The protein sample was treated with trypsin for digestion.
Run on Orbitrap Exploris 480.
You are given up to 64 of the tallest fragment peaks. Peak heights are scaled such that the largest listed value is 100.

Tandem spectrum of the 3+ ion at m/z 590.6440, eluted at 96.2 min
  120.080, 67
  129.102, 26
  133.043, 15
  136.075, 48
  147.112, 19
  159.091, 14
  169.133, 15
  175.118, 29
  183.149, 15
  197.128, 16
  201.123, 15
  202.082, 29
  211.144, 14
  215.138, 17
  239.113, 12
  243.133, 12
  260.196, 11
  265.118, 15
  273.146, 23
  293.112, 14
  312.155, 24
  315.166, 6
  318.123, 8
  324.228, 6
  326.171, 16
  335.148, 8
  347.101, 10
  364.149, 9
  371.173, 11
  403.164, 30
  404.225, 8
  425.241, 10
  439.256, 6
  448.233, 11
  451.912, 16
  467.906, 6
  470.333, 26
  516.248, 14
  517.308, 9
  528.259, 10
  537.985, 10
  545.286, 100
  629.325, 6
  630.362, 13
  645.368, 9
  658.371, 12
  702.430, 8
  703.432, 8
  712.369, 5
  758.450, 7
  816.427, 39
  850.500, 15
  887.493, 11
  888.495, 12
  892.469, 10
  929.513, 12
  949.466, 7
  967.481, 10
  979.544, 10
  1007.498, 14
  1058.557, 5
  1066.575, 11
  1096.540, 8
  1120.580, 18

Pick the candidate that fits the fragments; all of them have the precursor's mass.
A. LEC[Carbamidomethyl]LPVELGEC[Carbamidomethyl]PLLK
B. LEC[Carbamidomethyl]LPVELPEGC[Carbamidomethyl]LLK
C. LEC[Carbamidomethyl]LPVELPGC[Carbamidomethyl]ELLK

A; LEC[Carbamidomethyl]LPVELGEC[Carbamidomethyl]PLLK. Matched b and y ions stand at 11 for A, 9 for B and 9 for C.

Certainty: firm, 99%
Annotated peaks:
* 129.102 = y1-H2O
* 133.043 = immonium C(cam)
* 147.112 = y1
* 215.138 = a2
* 243.133 = b2
* 260.196 = y2
* 403.164 = b3
* 470.333 = y4
* 516.248 = b4
* 630.362 = y5
* 712.369 = b6
* 816.427 = y7
* 929.513 = y8
* 1058.557 = y9